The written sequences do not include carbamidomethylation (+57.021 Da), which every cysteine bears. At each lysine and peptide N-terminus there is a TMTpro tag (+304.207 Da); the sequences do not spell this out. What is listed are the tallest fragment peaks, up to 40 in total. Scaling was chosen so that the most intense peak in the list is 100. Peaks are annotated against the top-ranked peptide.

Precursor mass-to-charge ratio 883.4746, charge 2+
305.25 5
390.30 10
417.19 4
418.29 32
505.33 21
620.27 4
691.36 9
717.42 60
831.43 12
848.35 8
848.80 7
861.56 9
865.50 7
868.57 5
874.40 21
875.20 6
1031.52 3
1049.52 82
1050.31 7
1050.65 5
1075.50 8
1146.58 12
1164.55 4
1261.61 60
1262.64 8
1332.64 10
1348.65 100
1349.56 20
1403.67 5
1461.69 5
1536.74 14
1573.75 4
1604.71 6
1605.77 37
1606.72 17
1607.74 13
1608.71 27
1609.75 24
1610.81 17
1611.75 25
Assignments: a1 (390.30), y4-NH3 (417.19), b1 (418.29), b2 (505.33), y5 (620.27), y6 (691.36), b4 (717.42), y10-H2O (1031.52), y10 (1049.52), b8 (1075.50), b9 (1146.58), y11 (1164.55), y12 (1261.61), y12 iso1 (1262.64), b10 (1332.64), y13 (1348.65), y13 iso1 (1349.56), b11 (1403.67), b13-H2O (1573.75)
Interpretation: ISPDGTTVAWASTR
Posterior probability: 0.99
PTMs: only the fixed ones
Chemical formula: C71[13C]7H125N19[15N]2O25
Monoisotopic mass: 1764.9331 Da
Error: +0.9 ppm
Matched intensity: 62%
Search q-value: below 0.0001
Protein match: Tricorn protease homolog (KY5_2665c, A0A291Q885)
Location: 53-66
Organism: Streptomyces formicae
Neutral mass: 1764.935 Da
Order taken from the database: G5-V8, S12-R14

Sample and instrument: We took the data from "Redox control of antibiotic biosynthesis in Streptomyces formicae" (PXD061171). Source species: Streptomyces formicae. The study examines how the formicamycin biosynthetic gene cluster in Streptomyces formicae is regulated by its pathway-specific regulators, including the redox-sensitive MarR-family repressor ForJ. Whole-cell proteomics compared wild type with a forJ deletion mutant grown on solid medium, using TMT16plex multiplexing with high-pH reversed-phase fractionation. The sample: material: whole-cell biomass; medium: SFM agar; time: 5 days growth. Cleaved with trypsin. Spectra were acquired by CID fragmentation; the instrument was Orbitrap Eclipse. Low-resolution MS/MS; allow 0.5 m/z on fragment masses.